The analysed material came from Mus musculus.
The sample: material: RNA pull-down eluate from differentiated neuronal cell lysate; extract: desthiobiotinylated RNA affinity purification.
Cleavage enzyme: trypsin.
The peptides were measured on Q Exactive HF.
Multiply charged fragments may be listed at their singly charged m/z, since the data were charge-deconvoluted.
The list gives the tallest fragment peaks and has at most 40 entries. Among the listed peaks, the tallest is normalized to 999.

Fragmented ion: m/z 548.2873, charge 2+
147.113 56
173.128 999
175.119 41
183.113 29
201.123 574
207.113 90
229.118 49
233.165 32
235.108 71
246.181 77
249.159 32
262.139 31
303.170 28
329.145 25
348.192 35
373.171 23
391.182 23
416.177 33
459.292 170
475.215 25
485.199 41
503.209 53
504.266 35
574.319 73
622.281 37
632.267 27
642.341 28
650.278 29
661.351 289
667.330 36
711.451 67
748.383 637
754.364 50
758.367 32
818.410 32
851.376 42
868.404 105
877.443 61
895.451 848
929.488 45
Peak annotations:
  147.11 y1
  246.18 y2
  895.45 y8
  201.12 b2
  373.17 b4
  877.44 y8-18
  183.11 b2-18
  173.13 a2
  207.11 internal SF-28
  235.11 internal SF
Proposed peptide: LSDGSFKDVK (85%) or other (15%)
Chemical formula: C48H78N12O17
Theoretical neutral mass: 1094.5608 Da
Mass error: -0.7 ppm
Explained intensity: 56%
Bonds covered: 4 of 9
Protein: TRAF3-interacting protein 1 (Traf3ip1, Q149C2)
Location: 315-324
Taxon: Mus musculus